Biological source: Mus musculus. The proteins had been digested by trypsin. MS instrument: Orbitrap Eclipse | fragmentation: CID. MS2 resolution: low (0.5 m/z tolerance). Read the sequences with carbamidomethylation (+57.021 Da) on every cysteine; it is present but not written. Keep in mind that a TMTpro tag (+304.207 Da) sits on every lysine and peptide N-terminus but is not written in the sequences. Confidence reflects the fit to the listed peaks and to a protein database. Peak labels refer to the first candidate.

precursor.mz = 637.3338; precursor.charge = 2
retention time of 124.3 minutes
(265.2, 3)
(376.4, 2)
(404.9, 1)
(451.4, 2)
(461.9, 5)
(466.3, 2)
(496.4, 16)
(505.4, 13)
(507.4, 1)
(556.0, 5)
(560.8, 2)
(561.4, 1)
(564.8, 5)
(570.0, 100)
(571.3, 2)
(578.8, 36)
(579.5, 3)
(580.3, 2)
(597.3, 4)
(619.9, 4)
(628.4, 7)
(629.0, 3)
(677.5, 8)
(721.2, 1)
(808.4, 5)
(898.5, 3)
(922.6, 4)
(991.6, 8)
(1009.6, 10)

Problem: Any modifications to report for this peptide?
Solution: None.

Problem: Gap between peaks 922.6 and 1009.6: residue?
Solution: Peak-to-peak difference 87.0; matches serine (S), residue mass 87.0.

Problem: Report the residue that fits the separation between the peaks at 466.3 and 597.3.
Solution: Difference 131.0, in line with methionine (M) (residue mass 131.0).

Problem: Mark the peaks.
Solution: 265.2 = y2 | 466.3 = y4 | 597.3 = y5 | 628.4 = p-H2O++ | 677.5 = b4 | 808.4 = b5 | 898.5 = y8 | 922.6 = b6 | 991.6 = b7-H2O | 1009.6 = b7

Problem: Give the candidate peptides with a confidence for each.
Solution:
#1 AMGIMNSFV	very strong

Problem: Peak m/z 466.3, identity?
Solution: The peak at m/z 466.3 is the ion y4, which here means the last 4 residues (NSFV), charge 1+.